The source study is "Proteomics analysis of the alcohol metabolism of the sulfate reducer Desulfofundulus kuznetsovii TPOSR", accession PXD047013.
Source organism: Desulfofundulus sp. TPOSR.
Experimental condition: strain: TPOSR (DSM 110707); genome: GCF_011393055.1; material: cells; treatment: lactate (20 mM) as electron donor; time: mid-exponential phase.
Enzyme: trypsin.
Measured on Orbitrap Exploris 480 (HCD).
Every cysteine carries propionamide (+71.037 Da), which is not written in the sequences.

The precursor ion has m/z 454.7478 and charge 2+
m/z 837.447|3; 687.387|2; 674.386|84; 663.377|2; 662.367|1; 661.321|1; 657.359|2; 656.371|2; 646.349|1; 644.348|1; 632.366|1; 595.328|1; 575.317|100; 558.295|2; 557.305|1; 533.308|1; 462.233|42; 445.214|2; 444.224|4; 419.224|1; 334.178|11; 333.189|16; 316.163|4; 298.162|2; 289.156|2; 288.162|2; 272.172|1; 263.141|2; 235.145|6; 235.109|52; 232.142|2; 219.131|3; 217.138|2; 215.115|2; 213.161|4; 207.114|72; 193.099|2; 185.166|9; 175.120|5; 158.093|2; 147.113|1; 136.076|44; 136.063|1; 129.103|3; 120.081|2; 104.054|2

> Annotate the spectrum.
{"575.32": "y5", "674.39": "y6", "207.11": "a2", "235.11": "b2", "136.08": "immonium Y", "462.23": "y4", "333.19": "y3", "334.18": "b3", "185.17": "int. VL-CO", "235.15": "int. YV-CO", "175.12": "y1", "213.16": "int. VL", "444.22": "y4-H2O", "837.45": "y7", "263.14": "int. YV", "232.14": "y2", "657.36": "y6-NH3", "656.37": "y6-H2O", "158.09": "y1-NH3", "215.12": "y2-NH3", "558.30": "b5-H2O", "288.16": "y5++", "557.31": "y5-H2O", "419.22": "y7++"}

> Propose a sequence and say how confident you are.
  AYVLETGR (confidence 0.99)

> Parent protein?
ATP-binding cassette domain-containing protein (GFC01_16440, A0A6N7IUL6, Desulfofundulus thermobenzoicus), residues 205 to 212 (other genes whose proteins hold it: 1).

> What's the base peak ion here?
The ion y5 gives the peak at m/z 575.317; it corresponds to the last 5 residues (LETGR), charge 1+.